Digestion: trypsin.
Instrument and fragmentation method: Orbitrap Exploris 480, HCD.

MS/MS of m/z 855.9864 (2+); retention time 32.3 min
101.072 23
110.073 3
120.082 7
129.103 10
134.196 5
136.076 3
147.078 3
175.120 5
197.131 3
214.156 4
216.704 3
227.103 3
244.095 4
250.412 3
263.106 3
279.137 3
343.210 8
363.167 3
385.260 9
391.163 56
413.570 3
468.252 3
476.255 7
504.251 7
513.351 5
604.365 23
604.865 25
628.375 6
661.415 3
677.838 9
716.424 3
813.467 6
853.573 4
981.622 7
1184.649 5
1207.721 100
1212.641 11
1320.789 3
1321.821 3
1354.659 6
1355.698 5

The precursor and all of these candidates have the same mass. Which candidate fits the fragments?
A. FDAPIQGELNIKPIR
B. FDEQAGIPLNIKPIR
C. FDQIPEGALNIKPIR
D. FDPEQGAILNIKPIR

FDQIPEGALNIKPIR, labeled C.

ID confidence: very strong, 99%
Fragment assignments:
- 101.072: immonium Q
- 120.082: immonium F
- 175.120: y1
- 227.103: int. PE
- 244.095: int. DQ
- 263.106: b2
- 363.167: a3
- 385.260: y3
- 391.163: b3
- 476.255: a4
- 504.251: b4
- 513.351: y4
- 604.365: y11^2+
- 604.865: y11^2+ 13C
- 716.424: y13-NH3^2+
- 853.573: y7
- 981.622: y9
- 1207.721: y11
- 1320.789: y12